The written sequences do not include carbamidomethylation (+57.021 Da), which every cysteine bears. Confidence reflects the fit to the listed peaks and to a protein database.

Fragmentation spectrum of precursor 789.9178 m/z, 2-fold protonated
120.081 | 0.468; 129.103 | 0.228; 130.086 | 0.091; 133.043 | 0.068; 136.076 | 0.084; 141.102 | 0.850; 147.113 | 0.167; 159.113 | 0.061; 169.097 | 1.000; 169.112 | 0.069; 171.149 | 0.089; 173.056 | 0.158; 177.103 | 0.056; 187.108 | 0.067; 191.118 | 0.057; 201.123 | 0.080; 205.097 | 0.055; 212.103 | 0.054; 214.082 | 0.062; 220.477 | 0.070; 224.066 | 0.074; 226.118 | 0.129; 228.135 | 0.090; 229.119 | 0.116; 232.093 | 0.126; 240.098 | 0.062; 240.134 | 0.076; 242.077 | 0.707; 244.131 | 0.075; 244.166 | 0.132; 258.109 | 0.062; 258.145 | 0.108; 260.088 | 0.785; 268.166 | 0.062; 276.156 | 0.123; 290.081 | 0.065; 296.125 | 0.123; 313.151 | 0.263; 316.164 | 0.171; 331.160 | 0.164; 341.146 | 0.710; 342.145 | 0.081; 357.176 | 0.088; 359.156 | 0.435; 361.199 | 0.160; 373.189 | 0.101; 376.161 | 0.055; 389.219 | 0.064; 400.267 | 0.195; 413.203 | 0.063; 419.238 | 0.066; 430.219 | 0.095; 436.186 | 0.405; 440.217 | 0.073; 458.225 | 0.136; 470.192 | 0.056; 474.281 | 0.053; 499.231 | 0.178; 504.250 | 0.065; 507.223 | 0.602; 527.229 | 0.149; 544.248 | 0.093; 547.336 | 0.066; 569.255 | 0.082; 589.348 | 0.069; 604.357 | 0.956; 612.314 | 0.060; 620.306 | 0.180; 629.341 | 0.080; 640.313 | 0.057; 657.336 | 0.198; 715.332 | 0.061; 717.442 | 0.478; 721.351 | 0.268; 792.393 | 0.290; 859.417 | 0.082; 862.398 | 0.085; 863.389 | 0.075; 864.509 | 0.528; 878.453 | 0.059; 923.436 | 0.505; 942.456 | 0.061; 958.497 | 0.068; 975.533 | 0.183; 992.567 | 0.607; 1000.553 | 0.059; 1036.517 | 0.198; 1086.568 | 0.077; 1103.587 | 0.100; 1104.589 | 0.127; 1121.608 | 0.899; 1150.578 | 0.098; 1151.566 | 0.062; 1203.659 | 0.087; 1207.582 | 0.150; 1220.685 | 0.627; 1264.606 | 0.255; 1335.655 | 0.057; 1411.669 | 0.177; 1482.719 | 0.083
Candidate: DGSVVEQFIGFRPK (prob. 99%)
PTMs: none; Molecular formula: C72H111N19O21; Monoisotopic mass: 1577.8202 Da; Explained intensity: 59%; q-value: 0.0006; Observed mass: 1577.821 Da; Residues the ladder does not order: D1-G2
Peaks accounted for:
147.11 → y(1)
244.17 → y(2)
400.27 → y(3)
547.34 → y(4)
604.36 → y(5)
717.44 → y(6)
864.51 → y(7)
992.57 → y(8)
1121.61 → y(9)
1220.69 → y(10)
173.06 → b(2)
260.09 → b(3)
359.16 → b(4)
458.23 → b(5)
715.33 → b(7)
862.40 → b(8)
129.10 → y(1)-H2O
130.09 → y(1)-NH3
975.53 → y(8)-NH3
1104.59 → y(9)-NH3
1203.66 → y(10)-NH3
242.08 → b(3)-H2O
341.15 → b(4)-H2O
440.22 → b(5)-H2O
569.26 → b(6)-H2O
232.09 → a(3)
331.16 → a(4)
159.11 → internal SV-CO
169.10 → internal SV-H2O
177.10 → internal GF-CO
187.11 → internal SV
201.12 → internal VE-CO
205.10 → internal GF
226.12 → internal GSV-H2O
229.12 → internal VE
240.10 → internal EQ-H2O
244.13 → internal GSV
258.11 → internal EQ
357.18 → internal VEQ
361.20 → internal GFR
389.22 → internal QFI
474.28 → internal IGFR
120.08 → imm(F)

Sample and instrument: Recorded for this sample: organism: Clostridium kluyveri-dominated enrichment culture; material: cell pellet; medium: mineral medium. Digest: trypsin. Spectra were recorded on Q Exactive using HCD fragmentation.